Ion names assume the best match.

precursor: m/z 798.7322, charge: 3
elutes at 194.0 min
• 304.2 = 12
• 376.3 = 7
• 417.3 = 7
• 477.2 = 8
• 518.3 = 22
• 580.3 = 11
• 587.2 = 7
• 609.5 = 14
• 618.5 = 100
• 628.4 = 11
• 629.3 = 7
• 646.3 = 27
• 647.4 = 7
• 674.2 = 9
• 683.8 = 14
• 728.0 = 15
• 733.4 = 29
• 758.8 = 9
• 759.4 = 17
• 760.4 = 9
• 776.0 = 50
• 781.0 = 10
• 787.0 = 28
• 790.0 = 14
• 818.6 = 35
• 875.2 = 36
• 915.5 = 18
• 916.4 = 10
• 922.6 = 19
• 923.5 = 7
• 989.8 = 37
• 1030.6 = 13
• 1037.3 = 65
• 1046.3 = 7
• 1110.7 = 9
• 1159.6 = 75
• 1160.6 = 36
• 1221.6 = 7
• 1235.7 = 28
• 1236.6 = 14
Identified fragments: [(618.5, "y10^2"), (1159.6, "b8"), (1037.3, "b16-H2O^2"), (989.8, "b15^2"), (875.2, "b13^2"), (1160.6, "b8+i"), (818.6, "b12^2"), (1235.7, "y10"), (646.3, "y5"), (518.3, "y4"), (922.6, "y7"), (915.5, "b6"), (759.4, "y6"), (728.0, "b11-H2O^2"), (609.5, "y10-H2O^2"), (1236.6, "y10+i"), (1030.6, "b7"), (304.2, "y2"), (628.4, "y5-H2O"), (580.3, "b8^2"), (916.4, "b6+i"), (1110.7, "b17^2"), (760.4, "y6+i"), (1046.3, "b16^2"), (923.5, "y7+i"), (647.4, "y5+i"), (417.3, "y3"), (587.2, "b3")]
Rank 1: [TMT6plex]-ELDSQLDEPSEYIQTLER
Confidence: near certain, 99%
Modified residues: a TMT 6/10/11-plex tag on the N-terminus | Calculated monoisotopic mass: 2393.1801 Da | Error: -2.2 ppm | Intensity explained: 78% | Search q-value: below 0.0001 | Taxon: Rattus norvegicus | Stretches of unproven order: E1-D3, S4-L6, P9-E11

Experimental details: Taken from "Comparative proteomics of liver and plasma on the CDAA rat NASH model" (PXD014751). Organism: Rattus norvegicus. The sample: strain: Han Wistar (RjHan:WI); time: 12 weeks on diet; diet: CDAA and CSAA animals mixed in one TMT plex. The peptides come from proteins digested with trypsin. Acquisition: CID on Orbitrap Fusion Lumos. The fragment scans are low resolution (about ±0.5 m/z).